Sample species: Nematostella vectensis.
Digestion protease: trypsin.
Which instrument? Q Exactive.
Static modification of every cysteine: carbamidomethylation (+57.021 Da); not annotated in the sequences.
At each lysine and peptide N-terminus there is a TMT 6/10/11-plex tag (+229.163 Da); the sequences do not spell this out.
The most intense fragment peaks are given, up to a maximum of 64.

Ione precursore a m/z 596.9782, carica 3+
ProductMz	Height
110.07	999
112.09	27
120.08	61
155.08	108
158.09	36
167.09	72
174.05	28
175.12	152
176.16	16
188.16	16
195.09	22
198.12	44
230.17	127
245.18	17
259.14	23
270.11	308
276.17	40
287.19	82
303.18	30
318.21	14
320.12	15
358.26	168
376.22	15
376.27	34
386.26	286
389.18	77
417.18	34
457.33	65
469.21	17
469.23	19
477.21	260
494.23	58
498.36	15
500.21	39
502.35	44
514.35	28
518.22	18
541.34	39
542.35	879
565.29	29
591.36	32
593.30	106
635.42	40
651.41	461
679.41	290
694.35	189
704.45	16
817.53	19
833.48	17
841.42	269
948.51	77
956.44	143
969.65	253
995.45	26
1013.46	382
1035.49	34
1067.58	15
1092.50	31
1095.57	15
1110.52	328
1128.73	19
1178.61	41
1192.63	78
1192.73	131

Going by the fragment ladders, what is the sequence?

The precursor appears at m/z 596.9782 with charge 3+; its neutral mass is 1787.913 Da.

y ions read from the C-terminal end; the starting point is water plus a proton (19.018):
y1 175.12: +156.10 = R
y2 276.17: +101.05 = T
y? 494.23: +218.06 = a gap (could be A + M(+15.99), or M + S, in either order)
y? 593.30: +99.07 = V
y? 694.35: +101.05 = T
y? 841.42: +147.07 = F
y? 956.44: +115.02 = D
y? 1013.46: +57.02 = G
y? 1110.52: +97.06 = P
Intact peptide (MH+) less the final y ion: 678.40 = an unassigned stretch

b ladder, starting at 1.007 for a proton, read from the N-terminus:
b1 287.19: +286.18 = G with the terminal +229.16
b2 386.26: +99.07 = V
b? 542.35: +156.09 = a gap (could be R, or G + V, in either order)
b? 679.41: +137.06 = H
b? 833.48: +154.07 = a gap (could be G + P, in either order)
b? 948.51: +115.03 = D
b? 1095.57: +147.06 = F

Putting the steps together: GV[156.09 Da]HPGDFTV[218.06 Da]TR. This is not a full sequence.

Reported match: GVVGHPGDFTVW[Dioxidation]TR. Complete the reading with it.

- VG: calculated 156.090, observed 156.09
- W[Dioxidation]: calculated 218.069, observed 218.06
The peptide's calculated mass is 1787.916 Da.

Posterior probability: 0.90
Interpreted peaks: 110.07 is H immonium; 112.09 is R-NH3 immonium; 120.08 is F immonium; 155.08 is internal PG; 158.09 is y1-NH3; 167.09 is internal GH-CO; 175.12 is y1; 195.09 is internal GH; 230.17 is cleaved tag; 259.14 is y2-NH3; 270.11 is internal PGD; 276.17 is y2; 287.19 is b1; 320.12 is internal W[Dioxidation]T; 358.26 is a2; 386.26 is b2; 417.18 is internal PGDF; 457.33 is a3; 477.21 is y3-NH3; 494.23 is y3; 514.35 is a4; 518.22 is internal PGDFT; 542.35 is b4; 593.30 is y4; 651.41 is a5; 679.41 is b5; 694.35 is y5; 833.48 is b7; 841.42 is y6; 948.51 is b8; 956.44 is y7; 995.45 is y8-H2O; 1013.46 is y8; 1067.58 is a9; 1092.50 is y9-H2O; 1095.57 is b9; 1110.52 is y9; 1178.61 is b10-H2O